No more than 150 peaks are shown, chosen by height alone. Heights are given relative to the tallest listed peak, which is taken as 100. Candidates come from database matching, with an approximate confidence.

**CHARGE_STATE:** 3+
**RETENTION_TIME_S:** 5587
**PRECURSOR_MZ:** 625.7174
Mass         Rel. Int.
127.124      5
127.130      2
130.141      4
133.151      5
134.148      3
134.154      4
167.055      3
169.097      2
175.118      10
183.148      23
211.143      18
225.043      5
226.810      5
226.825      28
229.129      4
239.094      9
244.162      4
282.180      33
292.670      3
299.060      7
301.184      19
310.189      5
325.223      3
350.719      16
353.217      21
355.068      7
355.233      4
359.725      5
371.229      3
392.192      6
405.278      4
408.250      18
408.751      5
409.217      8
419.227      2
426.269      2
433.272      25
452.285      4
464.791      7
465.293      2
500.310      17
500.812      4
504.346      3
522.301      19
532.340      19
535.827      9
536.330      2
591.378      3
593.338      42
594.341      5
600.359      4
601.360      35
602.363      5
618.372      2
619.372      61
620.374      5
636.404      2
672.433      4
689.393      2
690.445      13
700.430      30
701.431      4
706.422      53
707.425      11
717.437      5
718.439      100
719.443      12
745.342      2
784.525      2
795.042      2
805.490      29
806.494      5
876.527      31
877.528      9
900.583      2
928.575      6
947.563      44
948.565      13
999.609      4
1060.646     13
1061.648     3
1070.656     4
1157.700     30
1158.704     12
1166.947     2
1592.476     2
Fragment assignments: 175.118 y_1 +R | 409.217 y_3 +YA | 522.301 y_4 +I | 593.338 y_5 +A | 706.422 y_6 +L | 805.490 y_7 +V | 876.527 y_8 +A | 947.563 y_9 +A | 1060.646 y_10 +L | 1157.700 y_11 +P | 433.272 b_1 +[TMTpro]-Q | 532.340 b_2 +V | 619.372 b_3 +S | 718.439 b_4 +V | 928.575 b_6 +PL | 999.609 b_7 +A | 1070.656 b_8 +A | 229.129 y_2-NH3 | 392.192 y_3-NH3 | 689.393 y_6-NH3 | 601.360 b_3-H2O | 700.430 b_4-H2O | 405.278 a_1 | 504.346 a_2 | 591.378 a_3 | 690.445 a_4 | 900.583 a_6 | 183.148 int. PL-CO | 211.143 int. PL | 282.180 int. PLA | 353.217 int. PLAA | 355.233 int. LAAV | 419.227 int. AIYA | 452.285 int. PLAAV | 127.124 reporter ion | 127.130 reporter ion | 130.141 reporter ion | 133.151 reporter ion | 134.148 reporter ion | 134.154 reporter ion | 594.341 y_5 13C | 602.363 b_3-H2O 13C | 620.374 b_3 13C | 701.431 b_4-H2O 13C | 707.425 y_6 13C | 719.443 b_4 13C | 806.494 y_7 13C | 877.528 y_8 13C | 948.565 y_9 13C | 1061.648 y_10 13C | 1158.704 y_11 13C
Likeliest peptide: [TMTpro]-QVSVPLAAVLAIYAR (confidence 99%)
Modified residues: a TMTpro tag on the N-terminus
Elemental formula: C81[13C]7H148N20[15N]2O22
Error: -0.6 ppm
Explained intensity: 79%
Bonds covered: 13 of 14
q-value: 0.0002
Residues the ladder does not order: Y13-A14

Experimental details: Cleavage enzyme: trypsin. Mass spectrometer used: Orbitrap Fusion Lumos.